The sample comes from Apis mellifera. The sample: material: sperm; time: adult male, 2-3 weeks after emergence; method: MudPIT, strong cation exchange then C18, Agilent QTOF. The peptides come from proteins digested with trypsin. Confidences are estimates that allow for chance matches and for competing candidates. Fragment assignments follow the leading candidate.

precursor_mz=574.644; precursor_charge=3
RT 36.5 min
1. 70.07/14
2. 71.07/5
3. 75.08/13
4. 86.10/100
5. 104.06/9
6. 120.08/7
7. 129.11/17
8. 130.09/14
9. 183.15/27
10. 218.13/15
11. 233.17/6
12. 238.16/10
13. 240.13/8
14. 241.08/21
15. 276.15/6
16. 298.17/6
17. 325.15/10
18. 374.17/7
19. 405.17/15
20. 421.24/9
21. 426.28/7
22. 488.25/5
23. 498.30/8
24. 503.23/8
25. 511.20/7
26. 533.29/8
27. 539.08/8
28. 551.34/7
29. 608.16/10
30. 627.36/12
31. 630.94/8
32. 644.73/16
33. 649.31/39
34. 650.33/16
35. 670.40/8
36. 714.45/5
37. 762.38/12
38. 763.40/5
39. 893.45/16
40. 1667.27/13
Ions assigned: [(276.15, "y2 +EK"), (649.31, "y5 +PFE"), (325.15, "y5++"), (762.38, "y6 +I"), (893.45, "y7 +M"), (298.17, "b3 +SPI"), (498.30, "b5 +IS"), (130.09, "y1-NH3"), (551.34, "b6-H2O"), (374.17, "internal PFE"), (70.07, "Imm-P"), (86.10, "Imm-L/I"), (120.08, "Imm-F")]
Leading candidate: SPIISAFLMIPFEEK
Reliability: 90%
PTMs: none | Chemical formula: C82H128N16O22S | Matched intensity: 46% | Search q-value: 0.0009 | Protein's organism: Apis mellifera | Measured neutral mass: 1720.910 Da | Residues whose order the peaks leave open: S1-I3, I4-S5, A6-L8, P11-E13, E14-K15